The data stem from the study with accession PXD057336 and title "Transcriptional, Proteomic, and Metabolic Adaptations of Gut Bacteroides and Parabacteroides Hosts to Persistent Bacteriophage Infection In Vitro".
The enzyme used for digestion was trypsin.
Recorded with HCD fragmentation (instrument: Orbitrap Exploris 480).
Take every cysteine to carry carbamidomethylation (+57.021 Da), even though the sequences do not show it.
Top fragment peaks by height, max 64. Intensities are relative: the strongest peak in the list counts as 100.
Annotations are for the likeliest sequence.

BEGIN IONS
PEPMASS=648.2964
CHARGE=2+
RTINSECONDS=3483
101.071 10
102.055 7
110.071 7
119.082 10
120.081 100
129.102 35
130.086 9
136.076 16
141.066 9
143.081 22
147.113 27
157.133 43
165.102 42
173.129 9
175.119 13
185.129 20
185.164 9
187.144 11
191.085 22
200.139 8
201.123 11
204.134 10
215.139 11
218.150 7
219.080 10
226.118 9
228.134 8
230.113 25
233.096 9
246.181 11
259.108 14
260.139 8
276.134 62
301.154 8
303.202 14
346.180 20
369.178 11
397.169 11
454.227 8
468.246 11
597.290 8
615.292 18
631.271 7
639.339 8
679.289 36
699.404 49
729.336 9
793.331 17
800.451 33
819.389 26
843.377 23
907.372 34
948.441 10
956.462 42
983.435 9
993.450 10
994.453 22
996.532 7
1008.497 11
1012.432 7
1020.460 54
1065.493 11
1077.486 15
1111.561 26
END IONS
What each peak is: imm. F (120.081) | b2 (276.134) | y8 (1020.460) | y8-CH4SO (956.462) | y5 (679.289) | y7 (907.372) | y7-CH4SO (843.377) | y5-CH4SO (615.292) | y6 (793.331) | b2-NH3 (259.108) | y1 (175.119) | y6 2+ (397.169) | imm. Q (101.071) | y6-CH4SO (729.336) | imm. E (102.055)
ID: FQLNNPMM[Oxidation]ER (0.55); or FQLNNPM[Oxidation]MER (0.45)
Measured neutral mass: 1294.578 Da